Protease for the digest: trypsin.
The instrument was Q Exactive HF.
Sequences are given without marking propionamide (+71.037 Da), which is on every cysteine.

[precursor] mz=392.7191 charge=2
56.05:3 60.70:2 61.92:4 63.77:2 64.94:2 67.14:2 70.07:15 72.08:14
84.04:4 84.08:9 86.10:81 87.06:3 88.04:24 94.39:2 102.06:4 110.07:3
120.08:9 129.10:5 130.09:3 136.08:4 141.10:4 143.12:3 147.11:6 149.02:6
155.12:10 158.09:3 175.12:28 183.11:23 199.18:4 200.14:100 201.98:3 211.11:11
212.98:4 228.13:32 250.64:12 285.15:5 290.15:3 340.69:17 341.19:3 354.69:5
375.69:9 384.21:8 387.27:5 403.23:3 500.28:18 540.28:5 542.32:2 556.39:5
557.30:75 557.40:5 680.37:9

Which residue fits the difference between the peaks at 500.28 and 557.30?
The residue mass of glycine (G) is 57.02, which matches the gap of 57.02.

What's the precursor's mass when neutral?
783.424 Da [(m/z − 1.00728) × 2].

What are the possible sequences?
{"NLGPLDR": "very high"}

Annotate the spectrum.
175.12: y1
290.15: y2
403.23: y3
500.28: y4
250.64: y4(2+)
557.30: y5
228.13: b2
285.15: b3
158.09: y1-NH3
540.28: y5-NH3
211.11: b2-NH3
87.06: a1
200.14: a2
384.21: prec-NH3(2+)
70.07: imm P
86.10: imm L/I
88.04: imm D

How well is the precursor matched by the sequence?
We calculate m/z 392.7192, so the error is -0.3 ppm.

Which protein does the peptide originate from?
Cadherin related family member 2 (CDHR2, A0ABI0NJ88), residues 724 to 730.

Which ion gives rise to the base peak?
The ion a2 gives the peak at m/z 200.14; it corresponds to the first 2 residues (NL), charge 1+, minus CO.

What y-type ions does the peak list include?
y1, y2, y3, y4 and y5.